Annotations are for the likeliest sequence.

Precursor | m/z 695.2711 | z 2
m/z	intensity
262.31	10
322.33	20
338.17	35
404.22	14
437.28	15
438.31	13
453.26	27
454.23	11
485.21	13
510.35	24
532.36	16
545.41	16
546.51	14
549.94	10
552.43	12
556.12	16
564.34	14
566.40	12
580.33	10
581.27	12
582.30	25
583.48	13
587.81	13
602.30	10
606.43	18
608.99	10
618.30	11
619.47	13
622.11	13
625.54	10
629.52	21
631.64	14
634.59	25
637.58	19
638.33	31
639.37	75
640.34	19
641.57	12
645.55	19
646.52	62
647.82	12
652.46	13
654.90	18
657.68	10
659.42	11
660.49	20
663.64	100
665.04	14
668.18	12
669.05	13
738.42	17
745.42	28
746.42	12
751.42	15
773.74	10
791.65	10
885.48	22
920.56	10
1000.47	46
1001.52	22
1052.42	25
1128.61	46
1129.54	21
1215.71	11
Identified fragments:
| m/z | ion |
|---|---|
| 262.31 | b2 |
| 338.17 | y2 |
| 606.43 | y5-H3PO4 |
| 638.33 | y9²⁺ |
| 646.52 | parent-H3PO4²⁺ |
| 885.48 | y6 or b7 |
| 1000.47 | y7 |
| 1001.52 | y7 isotope |
| 1052.42 | b8 |
| 1128.61 | y8 |
| 1129.54 | y8 isotope |
Top hit: NFQDT[Phospho]KAS[Phospho]YR
Posterior probability: 95%
Mods: phosphorylation on T5 and phosphorylation on S8
Chemical formula: C53H82N16O24P2
Mass error: +8.2 ppm
Share of listed intensity explained: 27%
Bond coverage: 4 of 9
Neutral mass: 1388.528 Da
Order not shown by the fragments: D4-S8, Y9-R10

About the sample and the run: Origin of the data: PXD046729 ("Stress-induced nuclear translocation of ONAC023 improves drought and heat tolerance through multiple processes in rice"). Source species: Oryza sativa. The study asks how the rice NAC transcription factor ONAC023 is moved into the nucleus under drought and heat stress. Anti-FLAG immunoprecipitation followed by mass spectrometry was done on seedlings of a line overexpressing FLAG-tagged ONAC023 and on wild-type seedlings, after drought or heat stress, in two repeats, to find interacting proteins. Seedlings crosslinked with EGS and formaldehyde, proteins extracted and immunoprecipitated with anti-FLAG magnetic beads, eluted, briefly run on SDS-PAGE, in-gel trypsin digestion; LC-MS/MS on Orbitrap Velos Pro. Sample conditions: strain: Zhonghua 11 (japonica); material: seedlings; extract: anti-FLAG immunoprecipitation, in-gel trypsin digest. Acquisition was done on LTQ Orbitrap Velos. The fragment scans are low resolution (about ±0.5 m/z).